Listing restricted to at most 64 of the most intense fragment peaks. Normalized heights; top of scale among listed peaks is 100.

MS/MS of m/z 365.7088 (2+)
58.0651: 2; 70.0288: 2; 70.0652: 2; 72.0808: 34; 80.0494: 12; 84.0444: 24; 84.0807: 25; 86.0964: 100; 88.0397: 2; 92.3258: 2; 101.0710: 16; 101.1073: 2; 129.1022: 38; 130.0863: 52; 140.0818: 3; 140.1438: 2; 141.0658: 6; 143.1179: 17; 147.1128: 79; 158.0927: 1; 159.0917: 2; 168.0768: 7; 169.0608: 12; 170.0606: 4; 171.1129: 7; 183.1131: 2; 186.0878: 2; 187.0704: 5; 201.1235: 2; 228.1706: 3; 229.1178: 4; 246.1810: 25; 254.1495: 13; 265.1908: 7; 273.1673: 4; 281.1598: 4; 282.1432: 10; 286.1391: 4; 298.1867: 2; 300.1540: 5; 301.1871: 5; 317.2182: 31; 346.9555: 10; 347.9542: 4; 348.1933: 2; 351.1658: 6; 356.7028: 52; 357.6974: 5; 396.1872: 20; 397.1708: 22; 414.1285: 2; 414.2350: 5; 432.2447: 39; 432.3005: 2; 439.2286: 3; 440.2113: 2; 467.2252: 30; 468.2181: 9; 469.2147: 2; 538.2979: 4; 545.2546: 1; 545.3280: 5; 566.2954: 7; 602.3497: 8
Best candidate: QGLDAVK
Match probability: 0.99
Chemical formula: C31H55N9O11 | Calculated mass: 729.4021 Da | Precursor error: +1.3 ppm | Bond coverage: 6 of 6 | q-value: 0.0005 | Neutral mass: 729.403 Da | Residues whose order the peaks leave open: none
Annotation:
147.11 → y1
246.18 → y2
317.22 → y3
432.24 → y4
545.33 → y5
273.17 → y5(2+)
602.35 → y6
186.09 → b2
129.10 → y1-H2O
130.09 → y1-NH3
228.17 → y2-H2O
414.24 → y4-H2O
168.08 → b2-H2O
169.06 → b2-NH3
281.16 → b3-H2O
282.14 → b3-NH3
396.19 → b4-H2O
397.17 → b4-NH3
467.23 → b5-H2O
566.30 → b6-H2O
101.07 → a1
158.09 → a2
356.70 → parent-H2O(2+)
143.12 → GL-CO internal
171.11 → GL internal
187.07 → DA internal
201.12 → LD-CO internal
229.12 → LD internal
286.14 → GLD internal
300.15 → LDA internal
72.08 → imm. V
84.04 → imm. Q-NH3
84.08 → imm. K-NH3
86.10 → imm. L/I
88.04 → imm. D
101.11 → imm. K

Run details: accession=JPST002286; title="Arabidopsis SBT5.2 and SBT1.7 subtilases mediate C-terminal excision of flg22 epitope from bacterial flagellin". Cleavage enzyme: trypsin. The fragmentation method was HCD, and the measurements were made on Q Exactive.